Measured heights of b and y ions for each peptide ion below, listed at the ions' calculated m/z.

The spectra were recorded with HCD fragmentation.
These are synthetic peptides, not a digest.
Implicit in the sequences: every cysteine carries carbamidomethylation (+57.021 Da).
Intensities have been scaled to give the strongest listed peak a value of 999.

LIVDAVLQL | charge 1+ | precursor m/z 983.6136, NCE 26
227.175 50 b2
260.160 60 y2
326.244 50 b3
373.245 70 y3
441.271 80 b4
472.313 30 y4
512.308 649 b5
611.376 999 b6
724.460 330 b7
757.445 30 y7
852.519 200 b8

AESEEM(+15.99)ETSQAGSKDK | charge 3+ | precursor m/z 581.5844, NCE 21
201.087 230 b2
288.119 20 b3
599.274 10 y11(2+)
663.796 50 y12(2+)
728.317 60 y13(2+)
771.833 999 y14(2+)
836.354 40 y15(2+)

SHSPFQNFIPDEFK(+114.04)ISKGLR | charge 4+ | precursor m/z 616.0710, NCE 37
175.119 90 y1
225.098 140 b2
278.629 10 b5(2+)
288.203 10 y2
312.130 120 b3
342.659 30 b6(2+)
345.224 130 y3
399.680 80 b7(2+)
409.183 40 b4
458.290 40 y7(2+)
468.593 110 y11(3+)
473.214 50 b8(2+)
473.319 70 y4
531.825 90 y8(2+)
556.251 150 b5
560.352 340 y5
596.346 130 y9(2+)
653.859 190 y10(2+)
673.436 300 y6
684.310 110 b6
702.386 999 y11(2+)
758.928 50 y12(2+)
798.353 280 b7
915.573 150 y7
945.421 160 b8
1058.505 10 b9
1062.642 100 y8
1191.684 60 y9
1306.711 70 y10
1403.764 40 y11

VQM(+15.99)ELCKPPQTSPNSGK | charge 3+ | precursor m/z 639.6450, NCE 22
228.134 642 b2
375.170 107 b3
502.262 36 y5
504.212 71 b4
506.757 250 y10(2+)
570.804 178 y11(2+)
589.294 36 y6
614.297 36 b10(2+)
617.296 107 b5
650.819 357 y12(2+)
690.342 71 y7
707.361 214 y13(2+)
771.883 321 y14(2+)
777.327 36 b6
845.400 999 y15(2+)
1012.506 71 y10

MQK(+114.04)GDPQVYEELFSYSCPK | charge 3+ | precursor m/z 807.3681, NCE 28
147.113 120 y1
244.166 240 y2
260.106 110 b2
404.196 210 y3
450.206 160 b7(2+)
491.228 320 y4
499.740 230 b8(2+)
502.244 130 b3
559.266 70 b4
581.271 120 b9(2+)
645.793 210 b10(2+)
654.292 300 y5
674.293 270 b5
710.314 250 b11(2+)
741.324 709 y6
766.856 80 b12(2+)
888.392 999 y7
899.404 290 b7
998.472 400 b8
1001.476 320 y8
1130.519 380 y9
1161.536 120 b9
1259.561 260 y10
1290.578 80 b10
1422.625 240 y11

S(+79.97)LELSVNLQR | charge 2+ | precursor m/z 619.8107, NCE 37
175.119 390 y1
281.090 140 b2
303.178 90 y2
410.132 190 b3
416.262 80 y3
530.305 300 y4
629.373 260 y5
716.405 999 y6
829.489 899 y7
958.532 260 y8

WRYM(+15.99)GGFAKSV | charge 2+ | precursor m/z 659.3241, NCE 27
118.086 20 y1
205.118 180 y2
333.213 170 y3
343.188 30 b2
404.250 40 y4
457.703 30 b7(2+)
493.221 50 b8(2+)
557.269 140 b9(2+)
600.785 490 b10(2+)
653.286 40 b4
710.308 20 b5
767.329 70 b6
914.398 330 b7
985.435 999 b8
1113.530 170 b9

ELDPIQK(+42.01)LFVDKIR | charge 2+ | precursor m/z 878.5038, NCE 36
175.119 350 y1
288.203 120 y2
358.161 260 b3
416.298 639 y3
531.325 340 y4
630.393 250 y5
699.927 130 y11(2+)
777.462 779 y6
890.546 879 y7
1060.651 879 y8
1188.710 999 y9
1301.794 150 y10
1398.847 400 y11

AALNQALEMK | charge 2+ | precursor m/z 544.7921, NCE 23
143.081 290 b2
147.113 170 y1
256.166 230 b3
278.153 260 y2
360.191 120 y6(2+)
370.208 140 b4
407.196 320 y3
417.213 60 y7(2+)
473.755 999 y8(2+)
498.267 70 b5
509.273 230 y9(2+)
520.280 170 y4
569.304 40 b6
591.317 370 y5
682.388 50 b7
719.376 350 y6
811.431 50 b8
833.419 919 y7
946.503 450 y8

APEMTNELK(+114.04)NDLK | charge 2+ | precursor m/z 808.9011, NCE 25
147.113 150 y1
169.097 160 b2
260.197 370 y2
298.140 290 b3
429.180 160 b4
489.267 300 y4
530.228 80 b5
660.335 80 y10(2+)
724.856 90 y11(2+)
731.405 250 y5
735.848 80 b12(2+)
773.383 999 y12(2+)
844.489 310 y6
886.398 160 b8
973.531 220 y7
1087.574 450 y8
1128.535 190 b9
1188.622 699 y9
1319.662 330 y10
1357.605 200 b11
1448.705 270 y11
1470.689 170 b12

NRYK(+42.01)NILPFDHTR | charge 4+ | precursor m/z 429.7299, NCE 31
175.119 80 y1
207.116 20 y3(2+)
258.129 10 y6(3+)
264.630 20 y4(2+)
271.151 140 b2
276.167 60 y2
302.664 60 b4(2+)
338.164 60 y5(2+)
359.685 20 b5(2+)
386.690 999 y6(2+)
413.226 360 y3
416.227 20 b6(2+)
434.215 140 b3
443.233 150 y7(2+)
528.253 380 y4
604.320 200 b4
675.321 480 y5
718.363 400 b5
772.374 509 y6
831.447 110 b6
885.458 60 y7